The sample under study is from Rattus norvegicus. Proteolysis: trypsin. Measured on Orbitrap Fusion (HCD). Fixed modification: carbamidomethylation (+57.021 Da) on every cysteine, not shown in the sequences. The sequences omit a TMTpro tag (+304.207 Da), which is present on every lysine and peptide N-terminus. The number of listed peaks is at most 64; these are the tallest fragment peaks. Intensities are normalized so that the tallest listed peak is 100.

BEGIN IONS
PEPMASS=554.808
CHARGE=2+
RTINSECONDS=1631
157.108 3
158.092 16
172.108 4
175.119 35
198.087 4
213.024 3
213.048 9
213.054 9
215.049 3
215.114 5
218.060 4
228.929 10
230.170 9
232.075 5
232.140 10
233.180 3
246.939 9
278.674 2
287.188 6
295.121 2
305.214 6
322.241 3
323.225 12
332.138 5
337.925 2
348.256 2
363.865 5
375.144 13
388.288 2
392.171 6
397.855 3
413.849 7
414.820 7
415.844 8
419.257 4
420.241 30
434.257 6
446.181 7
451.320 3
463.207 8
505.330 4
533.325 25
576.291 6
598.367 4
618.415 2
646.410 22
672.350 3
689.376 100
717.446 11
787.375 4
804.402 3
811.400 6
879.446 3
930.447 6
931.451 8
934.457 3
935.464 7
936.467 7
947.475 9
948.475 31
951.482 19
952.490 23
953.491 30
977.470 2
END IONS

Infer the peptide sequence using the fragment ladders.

With m/z 554.808 and charge 2+, the precursor has a neutral mass of 1107.601 Da.

y-ion series, C-terminus onward, starting at 19.018 (water plus a proton):
y1 175.119: +156.101 = R
y2 232.140: +57.021 = G
y3 392.171: +160.031 = C(+57.02)
y4 463.207: +71.036 = A
y5 576.291: +113.084 = L/I
y6 689.376: +113.085 = L/I
End of the y ladder to MH+: 419.23 = D with the terminal +304.21

With a proton (1.007) as the starting point, the b ladder from the N-terminus reads:
b1 420.241: +419.234 = D with the terminal +304.21
b2 533.325: +113.084 = L/I
b3 646.410: +113.085 = L/I
b4 717.446: +71.036 = A
From the last b ion up to MH+ less water: 373.15 = a gap that this step does not resolve

Matched peptide: DILACGR. Calculated mass: 1107.603 Da. The mass differences alone cannot distinguish L from I.

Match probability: 99%
Peak identities:
y1-H2O 157.11
y1-NH3 158.09
y1 175.12
y2-NH3 215.11
int CG 218.06
int AC 232.08
y2 232.14
tag ion 305.21
y3-NH3 375.14
y3 392.17
b1 420.24
y4-NH3 446.18
y4 463.21
a2 505.33
b2 533.33
y5 576.29
a3 618.42
b3 646.41
y6-NH3 672.35
y6 689.38
b4 717.45